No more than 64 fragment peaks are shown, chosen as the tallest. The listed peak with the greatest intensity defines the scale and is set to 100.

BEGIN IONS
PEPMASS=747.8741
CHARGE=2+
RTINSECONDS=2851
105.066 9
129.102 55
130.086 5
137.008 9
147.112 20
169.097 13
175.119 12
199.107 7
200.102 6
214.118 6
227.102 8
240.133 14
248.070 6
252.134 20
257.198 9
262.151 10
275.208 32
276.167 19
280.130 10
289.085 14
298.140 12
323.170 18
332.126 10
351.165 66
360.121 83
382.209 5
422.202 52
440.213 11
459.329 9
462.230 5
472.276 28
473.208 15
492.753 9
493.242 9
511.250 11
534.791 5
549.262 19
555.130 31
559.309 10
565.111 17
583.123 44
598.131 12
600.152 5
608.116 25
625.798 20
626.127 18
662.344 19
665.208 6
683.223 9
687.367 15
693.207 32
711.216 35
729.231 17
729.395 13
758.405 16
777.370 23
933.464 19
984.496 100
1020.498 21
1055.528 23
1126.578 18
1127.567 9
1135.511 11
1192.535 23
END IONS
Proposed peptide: EPAAAAPEAGASPVEK
Assignment confidence: 99%
Monoisotopic mass: 1493.7362 Da
Precursor error: -1.7 ppm
Intensity explained: 42%
Protein's organism: Macaca mulatta
Neutral mass: 1493.734 Da
Peptide ends: one end was not made by the enzyme
Fragment annotation: 129.102 -> y1-H2O, 130.086 -> y1-NH3, 147.112 -> y1, 199.107 -> a2, 200.102 -> internal-AGA, 214.118 -> internal-AAA, 227.102 -> b2, 240.133 -> internal-PAA, 280.130 -> b3-H2O, 298.140 -> b3, 351.165 -> b4-H2O, 382.209 -> internal-PAAAA, 422.202 -> b5-H2O, 440.213 -> b5, 472.276 -> y4, 492.753 -> y10++, 493.242 -> b6-H2O, 511.250 -> b6, 559.309 -> y5, 687.367 -> y7, 758.405 -> y8, 984.496 -> y10, 1055.528 -> y11, 1126.578 -> y12

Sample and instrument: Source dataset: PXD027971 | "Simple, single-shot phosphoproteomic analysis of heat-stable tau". The study covers Macaca mulatta and Rattus norvegicus. Heat-stable (boiled, high salt, beta-mercaptoethanol) brain lysate; DTT or TCEP reduction, iodoacetamide alkylation, trypsin digestion, C18 desalting; total or TiO2-enriched phosphopeptides; nanoAcquity C18 140 min gradient, Q Exactive Plus, top-20 DDA HCD. The sample: material: dorsolateral prefrontal cortex; time: 15.5 years of age; age group: young; extract: heat-stable fraction, total lysate (unenriched). For digestion, trypsin was used.